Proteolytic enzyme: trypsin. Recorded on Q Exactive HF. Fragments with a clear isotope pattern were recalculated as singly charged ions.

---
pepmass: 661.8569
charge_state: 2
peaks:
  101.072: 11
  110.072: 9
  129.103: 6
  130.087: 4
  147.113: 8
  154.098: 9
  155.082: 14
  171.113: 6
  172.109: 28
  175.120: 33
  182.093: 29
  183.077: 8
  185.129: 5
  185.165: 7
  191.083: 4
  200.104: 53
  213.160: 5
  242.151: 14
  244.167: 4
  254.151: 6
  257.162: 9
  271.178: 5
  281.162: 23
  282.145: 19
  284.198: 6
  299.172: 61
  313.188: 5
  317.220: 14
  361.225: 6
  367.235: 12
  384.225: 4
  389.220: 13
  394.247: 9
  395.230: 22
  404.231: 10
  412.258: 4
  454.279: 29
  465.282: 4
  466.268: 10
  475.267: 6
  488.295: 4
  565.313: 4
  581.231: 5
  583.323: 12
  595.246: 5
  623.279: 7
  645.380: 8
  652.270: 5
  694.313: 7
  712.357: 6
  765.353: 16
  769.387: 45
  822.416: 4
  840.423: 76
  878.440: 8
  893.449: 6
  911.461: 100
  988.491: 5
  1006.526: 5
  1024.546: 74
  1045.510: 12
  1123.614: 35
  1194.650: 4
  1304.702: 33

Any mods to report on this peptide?
No modifications to list.

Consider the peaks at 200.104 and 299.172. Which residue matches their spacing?
The step is 99.068; valine (V) has residue mass 99.068 and matches it.

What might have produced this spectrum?
* QAVLAAGEEHGLK	99%

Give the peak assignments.
a1 101.072, imm H 110.072, y1-H2O 129.103, y1-NH3 130.087, y1 147.113, internal AV 171.113, a2 172.109, b2-H2O 182.093, b2-NH3 183.077, internal LA 185.129, internal VL-CO 185.165, b2 200.104, internal VL 213.160, a3 271.178, b3-H2O 281.162, b3-NH3 282.145, internal AVL 284.198, b3 299.172, internal LAAG 313.188, y3 317.220, b4-H2O 394.247, b4-NH3 395.230, b4 412.258, y4 454.279, b5-H2O 465.282, b5-NH3 466.268, y5-H2O 565.313, y5 583.323, y7 769.387, y8-H2O 822.416, y8 840.423, y9-H2O 893.449, y9 911.461, b10-H2O 988.491, y10-H2O 1006.526, y10 1024.546, b11-H2O 1045.510, y11 1123.614, y12 1194.650

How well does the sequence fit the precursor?
The error is +0.2 ppm relative to the theoretical m/z of 661.8568.